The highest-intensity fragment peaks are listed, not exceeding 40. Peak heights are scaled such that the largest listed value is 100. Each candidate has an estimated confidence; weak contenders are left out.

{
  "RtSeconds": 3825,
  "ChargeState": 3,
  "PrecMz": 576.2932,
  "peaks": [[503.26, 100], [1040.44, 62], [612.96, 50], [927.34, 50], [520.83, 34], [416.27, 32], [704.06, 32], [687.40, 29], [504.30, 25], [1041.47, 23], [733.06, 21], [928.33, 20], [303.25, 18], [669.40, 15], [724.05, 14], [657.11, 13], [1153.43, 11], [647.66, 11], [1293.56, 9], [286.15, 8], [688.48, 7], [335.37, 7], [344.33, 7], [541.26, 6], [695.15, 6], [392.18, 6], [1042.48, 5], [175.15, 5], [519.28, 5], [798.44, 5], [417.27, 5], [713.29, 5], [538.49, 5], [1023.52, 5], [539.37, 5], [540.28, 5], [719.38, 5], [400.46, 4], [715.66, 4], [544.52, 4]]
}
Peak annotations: 175.15 [y1]; 286.15 [y2-NH3]; 303.25 [y2]; 344.33 [y6++]; 416.27 [y3]; 417.27 [y3 iso1]; 503.26 [y4]; 504.30 [y4 iso1]; 520.83 [b8++]; 612.96 [b10++]; 647.66 [b11-H2O++ or b11-NH3++]; 687.40 [y6]; 688.48 [y6 iso1]; 704.06 [b12-H2O++]; 713.29 [b12++]; 724.05 [y12-H2O++]; 733.06 [y12++]; 798.44 [b6]; 927.34 [b7]; 928.33 [b7 iso1]; 1040.44 [b8]; 1041.47 [b8 iso1]; 1153.43 [b9]; 1293.56 [b11-H2O]
Likeliest peptide: YVQDYEELLASIQR
Confidence in the match: 0.99
Could also be: nothing close
Elemental formula: C77H119N19O26; Theoretical neutral mass: 1725.8574 Da; Explained intensity: 85%; Cleavages seen: 9 of 13; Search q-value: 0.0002; Protein's organism: Trypanosoma cruzi

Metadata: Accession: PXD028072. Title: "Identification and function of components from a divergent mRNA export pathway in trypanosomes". Organism: Trypanosoma cruzi Dm28c. The sample: strain: Dm28c; genotype: wild type. The protein sample was treated with trypsin for digestion. Instrument: LTQ Orbitrap XL ETD. Fragment masses are of low resolution, good to about 0.5 m/z.